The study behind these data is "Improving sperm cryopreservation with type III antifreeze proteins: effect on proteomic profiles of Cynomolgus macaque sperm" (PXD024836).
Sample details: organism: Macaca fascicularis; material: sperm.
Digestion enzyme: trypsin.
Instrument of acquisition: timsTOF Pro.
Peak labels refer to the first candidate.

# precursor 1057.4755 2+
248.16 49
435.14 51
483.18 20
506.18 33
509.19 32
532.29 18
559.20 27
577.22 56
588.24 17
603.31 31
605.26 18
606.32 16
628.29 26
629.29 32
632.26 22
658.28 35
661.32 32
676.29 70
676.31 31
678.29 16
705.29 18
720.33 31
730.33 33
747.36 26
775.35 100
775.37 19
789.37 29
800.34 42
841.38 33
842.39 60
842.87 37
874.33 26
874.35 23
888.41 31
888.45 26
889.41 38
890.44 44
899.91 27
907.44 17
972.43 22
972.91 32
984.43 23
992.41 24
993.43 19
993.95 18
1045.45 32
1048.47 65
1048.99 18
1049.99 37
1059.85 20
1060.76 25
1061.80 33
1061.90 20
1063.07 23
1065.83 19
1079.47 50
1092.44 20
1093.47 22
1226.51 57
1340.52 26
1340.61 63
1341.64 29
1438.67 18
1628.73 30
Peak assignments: [(676.29, "b7"), (1048.47, "p-H2O^2+"), (1226.51, "y10"), (1079.47, "y9"), (248.16, "y2"), (658.28, "b7-H2O"), (841.38, "y15^2+"), (661.32, "y5"), (747.36, "a8"), (888.45, "b9"), (992.41, "y8"), (984.43, "b18^2+"), (972.43, "y17^2+"), (483.18, "internal ESEH"), (775.37, "b8"), (532.29, "y4"), (1048.99, "p-NH3^2+"), (1438.67, "y12"), (605.26, "b6")]
Top candidate: VAFDGDAVLFSDESEHFTK (prob. 0.99)
Modified residues: none
Theoretical neutral mass: 2112.9640 Da
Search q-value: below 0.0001
Residues the ladder does not order: V1-A2, F3-D4, G5-D6, D12-S14, H16-F17